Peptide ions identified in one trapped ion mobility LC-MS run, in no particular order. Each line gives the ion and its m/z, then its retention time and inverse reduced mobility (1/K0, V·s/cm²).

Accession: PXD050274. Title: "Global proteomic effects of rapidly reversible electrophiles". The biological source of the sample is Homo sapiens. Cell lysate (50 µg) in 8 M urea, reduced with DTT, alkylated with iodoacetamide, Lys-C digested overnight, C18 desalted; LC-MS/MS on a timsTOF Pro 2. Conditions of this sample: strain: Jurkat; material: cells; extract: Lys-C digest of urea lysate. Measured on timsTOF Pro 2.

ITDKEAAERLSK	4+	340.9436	16.7	0.708
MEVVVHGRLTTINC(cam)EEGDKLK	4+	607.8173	25.2	0.901
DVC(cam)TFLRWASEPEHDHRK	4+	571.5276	32.7	0.809
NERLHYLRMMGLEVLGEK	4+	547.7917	35.0	0.848
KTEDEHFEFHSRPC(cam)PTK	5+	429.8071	18.0	0.765
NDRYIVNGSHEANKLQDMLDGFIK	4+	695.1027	38.9	0.929
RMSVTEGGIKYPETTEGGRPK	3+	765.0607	21.4	0.999
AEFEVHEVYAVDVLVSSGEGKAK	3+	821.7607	62.9	1.074
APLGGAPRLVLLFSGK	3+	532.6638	41.0	0.871
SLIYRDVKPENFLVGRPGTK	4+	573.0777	30.4	0.864
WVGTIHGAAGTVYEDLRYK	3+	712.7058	31.9	0.998
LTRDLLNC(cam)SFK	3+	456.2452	27.8	0.759
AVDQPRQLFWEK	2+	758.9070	29.6	1.036
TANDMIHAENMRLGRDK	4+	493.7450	22.5	0.744
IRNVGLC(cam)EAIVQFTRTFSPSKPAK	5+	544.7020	41.2	0.823
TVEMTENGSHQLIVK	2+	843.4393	24.2	1.132
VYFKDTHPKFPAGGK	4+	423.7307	21.6	0.761
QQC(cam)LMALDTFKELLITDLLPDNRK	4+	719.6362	50.8	0.952
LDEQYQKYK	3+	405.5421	18.0	0.724
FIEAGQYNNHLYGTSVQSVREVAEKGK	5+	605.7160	29.1	0.886
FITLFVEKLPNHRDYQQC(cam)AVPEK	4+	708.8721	32.3	0.935
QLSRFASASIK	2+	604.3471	22.3	0.939
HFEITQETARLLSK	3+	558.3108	30.8	0.880
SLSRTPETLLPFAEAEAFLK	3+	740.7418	47.2	1.018
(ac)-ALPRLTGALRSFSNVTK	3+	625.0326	41.0	0.928
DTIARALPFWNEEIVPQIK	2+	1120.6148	45.2	1.258
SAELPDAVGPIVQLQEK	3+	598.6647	39.2	0.818
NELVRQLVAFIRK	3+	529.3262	39.2	0.797
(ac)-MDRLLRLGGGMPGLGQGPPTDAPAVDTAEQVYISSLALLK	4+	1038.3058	56.6	1.073
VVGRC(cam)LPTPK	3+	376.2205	19.5	0.749
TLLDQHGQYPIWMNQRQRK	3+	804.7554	28.6	0.957
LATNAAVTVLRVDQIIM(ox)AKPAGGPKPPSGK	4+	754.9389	35.3	1.060
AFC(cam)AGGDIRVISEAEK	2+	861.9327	29.1	1.173
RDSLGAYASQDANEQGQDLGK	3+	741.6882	23.2	0.910
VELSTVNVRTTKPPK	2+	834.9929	21.6	1.104
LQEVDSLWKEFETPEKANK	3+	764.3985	36.4	0.984
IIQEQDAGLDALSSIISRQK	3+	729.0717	40.5	1.010
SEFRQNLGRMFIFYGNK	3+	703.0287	35.7	0.911
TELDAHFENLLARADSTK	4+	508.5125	34.3	0.825
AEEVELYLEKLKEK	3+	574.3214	32.3	0.825
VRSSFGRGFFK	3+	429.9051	24.3	0.767
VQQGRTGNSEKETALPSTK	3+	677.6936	15.1	0.861
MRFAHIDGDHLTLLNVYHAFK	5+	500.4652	36.5	0.846
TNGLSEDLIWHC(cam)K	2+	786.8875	31.5	1.067
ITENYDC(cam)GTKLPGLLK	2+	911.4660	30.8	1.142
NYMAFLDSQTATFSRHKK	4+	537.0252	30.8	0.805
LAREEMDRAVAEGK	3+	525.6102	18.7	0.851
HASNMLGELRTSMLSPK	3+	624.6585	31.6	0.946
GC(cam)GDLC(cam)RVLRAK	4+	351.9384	22.7	0.713
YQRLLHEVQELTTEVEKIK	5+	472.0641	39.0	0.792
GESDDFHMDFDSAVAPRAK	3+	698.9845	30.1	0.962
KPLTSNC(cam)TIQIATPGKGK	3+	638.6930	22.5	0.929
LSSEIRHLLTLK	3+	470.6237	31.7	0.771
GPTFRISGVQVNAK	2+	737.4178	26.2	1.043
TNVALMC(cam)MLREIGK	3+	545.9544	40.5	0.837
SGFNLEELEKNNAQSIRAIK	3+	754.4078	33.3	1.023
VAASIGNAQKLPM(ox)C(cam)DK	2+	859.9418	21.6	1.130
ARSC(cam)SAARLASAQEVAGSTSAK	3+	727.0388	19.4	0.937
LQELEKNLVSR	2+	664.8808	28.0	0.984
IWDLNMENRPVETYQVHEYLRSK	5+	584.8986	33.0	0.846
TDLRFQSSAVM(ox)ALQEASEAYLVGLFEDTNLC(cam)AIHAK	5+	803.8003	56.5	1.001
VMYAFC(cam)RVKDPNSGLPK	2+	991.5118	26.9	1.179
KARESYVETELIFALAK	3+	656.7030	38.0	0.861
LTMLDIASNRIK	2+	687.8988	33.4	1.033